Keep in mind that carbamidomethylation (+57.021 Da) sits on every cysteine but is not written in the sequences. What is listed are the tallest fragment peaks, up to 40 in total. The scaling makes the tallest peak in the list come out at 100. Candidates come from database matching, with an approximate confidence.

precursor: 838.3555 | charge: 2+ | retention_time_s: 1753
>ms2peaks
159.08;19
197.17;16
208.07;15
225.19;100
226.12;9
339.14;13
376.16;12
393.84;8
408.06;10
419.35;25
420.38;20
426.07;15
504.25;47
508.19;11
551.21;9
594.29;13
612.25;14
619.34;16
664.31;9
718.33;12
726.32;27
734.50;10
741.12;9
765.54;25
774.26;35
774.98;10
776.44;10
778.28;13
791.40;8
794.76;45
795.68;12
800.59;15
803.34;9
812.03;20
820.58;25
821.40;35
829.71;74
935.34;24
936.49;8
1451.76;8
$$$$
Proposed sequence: SHNSWENSDDSRNK
Estimated confidence: very strong
Mods: none; Elemental formula: C66H98N24O28; Theoretical neutral mass: 1674.6982 Da; Share of listed intensity explained: 67%; Backbone bonds with an ion: 11 of 13; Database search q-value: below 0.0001; Protein: Echinoderm microtubule-associated protein-like 4 (Eml4, Q3UMY5); Location: 181-194; Measured neutral mass: 1674.696 Da; Order not fixed by the main ion series: S11-N13
Marked peaks:
- 225.19: b2+
- 829.71: p-H2O++
- 504.25: y4+
- 794.76: y13++
- 821.40: y7+
- 726.32: y12++
- 765.54: b13++
- 935.34: y8+
- 159.08: immonium W
- 197.17: a2+
- 619.34: y5+
- 426.07: b4+
- 208.07: b2-NH3+
- 612.25: b5+
- 594.29: b5-H2O+
- 339.14: b3+
- 408.06: b4-H2O+
- 734.50: y6+
- 803.34: y7-H2O+
- 936.49: y8+ isotope
- 1451.76: y12+

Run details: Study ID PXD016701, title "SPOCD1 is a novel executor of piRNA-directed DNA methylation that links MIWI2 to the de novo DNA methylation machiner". Species sampled: Mus musculus. Sample conditions: material: foetal testis; time: embryonic day 16.5; genotype: wild type; treatment: benzonase; extract: anti-HA immunoprecipitation. Protease for the digest: trypsin. Fragmentation: HCD; instrument: Orbitrap Fusion Lumos. Expect fragment mass errors of up to 0.5 m/z.